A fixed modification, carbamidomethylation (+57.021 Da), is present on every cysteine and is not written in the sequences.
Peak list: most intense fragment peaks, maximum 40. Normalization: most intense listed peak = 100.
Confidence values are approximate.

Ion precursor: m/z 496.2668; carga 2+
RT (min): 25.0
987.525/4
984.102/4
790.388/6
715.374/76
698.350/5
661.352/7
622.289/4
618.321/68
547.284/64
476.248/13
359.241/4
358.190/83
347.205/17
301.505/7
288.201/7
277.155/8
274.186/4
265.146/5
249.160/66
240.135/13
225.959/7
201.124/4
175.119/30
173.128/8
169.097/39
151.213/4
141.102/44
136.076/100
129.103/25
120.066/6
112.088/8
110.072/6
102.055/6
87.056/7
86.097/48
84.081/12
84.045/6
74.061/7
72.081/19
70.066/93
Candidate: YLPAAETAR
Match probability: 99%
Other possibilities: none close
Modifications: none; Molecular formula: C44H70N12O14; Precursor error: +5.6 ppm; Matched intensity: 84%; Bond coverage: 6 of 8; Neutral mass: 990.519 Da; Stretches of unproven order: Y1-L2, T7-A8
Peak identities:
immonium Y: 136.076
immonium P: 70.066
y7++: 358.190
y7: 715.374
y6: 618.321
a2: 249.160
y5: 547.284
immonium L/I: 86.097
int PA-CO: 141.102
int PA: 169.097
y1: 175.119
y3: 347.205
int PAA: 240.135
y4: 476.248
b2: 277.155
immonium R-NH3: 112.088
immonium T: 74.061
immonium E: 102.055
immonium E-H2O: 84.045
y7-NH3: 698.350

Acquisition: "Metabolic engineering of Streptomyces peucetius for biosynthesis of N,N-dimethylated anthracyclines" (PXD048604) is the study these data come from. organism=Streptomyces peucetius subsp. caesius. Proteolysis: trypsin. The mass spectrometer used was Q Exactive HF, with HCD as the fragmentation method.